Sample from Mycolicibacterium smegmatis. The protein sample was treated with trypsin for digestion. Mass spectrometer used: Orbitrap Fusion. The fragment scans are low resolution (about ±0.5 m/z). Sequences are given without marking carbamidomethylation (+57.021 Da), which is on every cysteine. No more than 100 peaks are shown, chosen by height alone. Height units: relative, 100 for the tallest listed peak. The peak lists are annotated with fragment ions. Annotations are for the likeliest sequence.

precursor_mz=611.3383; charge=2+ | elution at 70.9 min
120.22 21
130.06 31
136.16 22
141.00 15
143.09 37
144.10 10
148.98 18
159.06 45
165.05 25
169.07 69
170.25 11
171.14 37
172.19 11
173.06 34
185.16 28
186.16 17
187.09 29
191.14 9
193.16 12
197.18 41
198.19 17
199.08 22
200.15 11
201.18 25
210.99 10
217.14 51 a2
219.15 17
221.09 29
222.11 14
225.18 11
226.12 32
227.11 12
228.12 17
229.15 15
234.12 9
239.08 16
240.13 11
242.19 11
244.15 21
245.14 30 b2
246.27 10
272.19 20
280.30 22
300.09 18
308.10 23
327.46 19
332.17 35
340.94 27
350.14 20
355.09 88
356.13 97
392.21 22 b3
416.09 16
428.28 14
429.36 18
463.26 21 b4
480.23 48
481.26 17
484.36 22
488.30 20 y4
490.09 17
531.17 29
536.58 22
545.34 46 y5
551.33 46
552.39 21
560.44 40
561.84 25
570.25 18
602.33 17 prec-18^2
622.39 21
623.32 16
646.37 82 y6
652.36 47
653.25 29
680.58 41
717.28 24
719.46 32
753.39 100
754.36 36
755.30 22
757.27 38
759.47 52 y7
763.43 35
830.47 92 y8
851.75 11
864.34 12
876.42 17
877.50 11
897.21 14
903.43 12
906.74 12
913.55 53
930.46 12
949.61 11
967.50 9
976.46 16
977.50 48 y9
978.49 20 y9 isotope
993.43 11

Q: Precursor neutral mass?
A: Multiplying (m/z − 1.00728) by 2 gives a neutral mass of 1220.662 Da.

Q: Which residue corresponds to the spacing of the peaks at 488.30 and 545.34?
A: Peak-to-peak difference 57.04; matches glycine (G), residue mass 57.02.

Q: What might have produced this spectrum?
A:
#1 LMM(ox)ALTGLSIR - 0.95

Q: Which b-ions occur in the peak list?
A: b2, b3 and b4.

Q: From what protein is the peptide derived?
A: Lysine--tRNA ligase (lysS1, I7FU37), residues 495 to 505 (shared; other genes: 1).

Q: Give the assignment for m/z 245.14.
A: m/z 245.14 is assigned as b2, that is, the first 2 residues (LM), charge 1+.

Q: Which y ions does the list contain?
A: y4, y5, y6, y7, y8 and y9.